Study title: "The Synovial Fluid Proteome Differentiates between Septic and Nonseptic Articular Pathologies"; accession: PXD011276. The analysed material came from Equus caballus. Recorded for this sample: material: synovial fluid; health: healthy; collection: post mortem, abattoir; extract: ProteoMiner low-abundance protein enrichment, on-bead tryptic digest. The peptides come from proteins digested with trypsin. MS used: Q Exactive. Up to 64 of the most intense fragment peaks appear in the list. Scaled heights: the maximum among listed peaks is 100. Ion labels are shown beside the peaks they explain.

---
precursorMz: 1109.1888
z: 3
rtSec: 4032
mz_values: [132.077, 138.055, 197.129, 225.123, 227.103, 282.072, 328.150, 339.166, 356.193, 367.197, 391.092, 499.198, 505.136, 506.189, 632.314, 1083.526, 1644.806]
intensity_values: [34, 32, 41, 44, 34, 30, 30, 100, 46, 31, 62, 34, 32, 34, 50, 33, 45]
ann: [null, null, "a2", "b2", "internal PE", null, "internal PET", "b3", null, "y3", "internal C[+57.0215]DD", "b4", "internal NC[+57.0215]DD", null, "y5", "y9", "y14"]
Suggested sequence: [-17.0265]-QLNC[+57.0215]DDPETEQAALLAVDYINSHIHQGYK (prob. 0.90)
Modified residues: cyclisation to pyroglutamate on the N-terminus and carbamidomethylation on C4
Molecular formula: C144H217N39O50S
Calculated mass: 3324.5357 Da
Error: +2.7 ppm
Intensity explained: 75%
Cleavages seen: 7 of 28
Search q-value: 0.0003
From protein: Alpha-2-HS-glycoprotein (AHSG, A0A5F5Q0V8)
Location: 29-57
Species: Equus caballus
Order not shown by the fragments: Q1-L2, D5-L15, A16-I20, N21-I24, H25-Q26, G27-K29